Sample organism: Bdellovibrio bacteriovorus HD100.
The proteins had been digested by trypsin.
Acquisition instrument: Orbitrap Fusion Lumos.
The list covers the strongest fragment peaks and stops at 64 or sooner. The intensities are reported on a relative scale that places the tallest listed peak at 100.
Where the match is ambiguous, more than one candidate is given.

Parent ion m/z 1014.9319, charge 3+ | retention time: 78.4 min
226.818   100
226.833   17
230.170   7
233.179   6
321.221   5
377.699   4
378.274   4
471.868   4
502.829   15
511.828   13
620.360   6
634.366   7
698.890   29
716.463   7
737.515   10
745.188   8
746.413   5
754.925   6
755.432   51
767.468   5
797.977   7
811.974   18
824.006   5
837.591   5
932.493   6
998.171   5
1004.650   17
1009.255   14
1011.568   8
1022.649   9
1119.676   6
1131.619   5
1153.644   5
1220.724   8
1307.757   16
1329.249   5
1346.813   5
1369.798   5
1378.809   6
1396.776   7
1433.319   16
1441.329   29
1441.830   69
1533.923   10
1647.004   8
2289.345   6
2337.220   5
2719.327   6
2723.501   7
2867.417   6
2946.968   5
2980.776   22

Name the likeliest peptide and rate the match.
[TMTpro]-K[TMTpro]VADNMELILSTDK[TMTpro]GQVIR (very high)

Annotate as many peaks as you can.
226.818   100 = ?
226.833   17 = ?
230.170   7 = ?
233.179   6 = ?
321.221   5 = ?
377.699   4 = ?
378.274   4 = ?
471.868   4 = ?
502.829   15 = y6++
511.828   13 = b4++
620.360   6 = ?
634.366   7 = b6++
698.890   29 = b7++
716.463   7 = ?
737.515   10 = b1
745.188   8 = ?
746.413   5 = ?
754.925   6 = ?
755.432   51 = b8++
767.468   5 = y11++
797.977   7 = ?
811.974   18 = b9++
824.006   5 = y12++
837.591   5 = ?
932.493   6 = ?
998.171   5 = ?
1004.650   17 = y6
1009.255   14 = p-NH3+++
1011.568   8 = ?
1022.649   9 = b4
1119.676   6 = y7
1131.619   5 = ?
1153.644   5 = y18++
1220.724   8 = y8
1307.757   16 = y9
1329.249   5 = ?
1346.813   5 = ?
1369.798   5 = ?
1378.809   6 = ?
1396.776   7 = b7
1433.319   16 = ?
1441.329   29 = ?
1441.830   69 = ?
1533.923   10 = y11
1647.004   8 = y12
2289.345   6 = ?
2337.220   5 = ?
2719.327   6 = ?
2723.501   7 = ?
2867.417   6 = ?
2946.968   5 = ?
2980.776   22 = ?